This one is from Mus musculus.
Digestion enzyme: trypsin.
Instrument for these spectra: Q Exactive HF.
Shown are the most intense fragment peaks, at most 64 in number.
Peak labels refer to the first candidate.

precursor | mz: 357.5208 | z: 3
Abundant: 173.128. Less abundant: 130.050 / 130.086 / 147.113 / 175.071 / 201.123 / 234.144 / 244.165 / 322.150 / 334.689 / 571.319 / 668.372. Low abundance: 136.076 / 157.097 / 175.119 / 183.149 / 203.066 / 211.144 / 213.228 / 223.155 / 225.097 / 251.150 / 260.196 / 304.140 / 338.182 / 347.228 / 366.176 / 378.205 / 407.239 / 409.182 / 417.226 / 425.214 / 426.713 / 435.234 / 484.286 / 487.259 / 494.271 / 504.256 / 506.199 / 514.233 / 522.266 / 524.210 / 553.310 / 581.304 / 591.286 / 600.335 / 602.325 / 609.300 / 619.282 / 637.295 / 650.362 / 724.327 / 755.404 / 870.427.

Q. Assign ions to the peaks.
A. 173.13 a2; 175.07 internal DS-CO; 334.69 y6++; 668.37 y6; 571.32 y5; 147.11 y1; 130.09 y1-NH3; 234.14 y2; 201.12 b2; 322.15 internal PSH; 435.23 internal PSHI; 203.07 internal DS; 338.18 internal SHI; 484.29 y4; 251.15 internal HI; 347.23 y3; 225.10 internal SH; 304.14 internal PSH-H2O; 522.27 internal PSHIS; 378.21 y7++; 223.16 internal HI-CO; 650.36 y6-H2O; 409.18 internal SPSH; 755.40 y7; 425.21 internal SHIS; 426.71 y8-H2O++; 553.31 y5-H2O; 870.43 y8; 724.33 b7

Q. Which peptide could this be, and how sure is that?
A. SLDSPSHISK
Match confidence: firm, 99%
Alternative assignments: none close

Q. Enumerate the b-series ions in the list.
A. b2 and b7.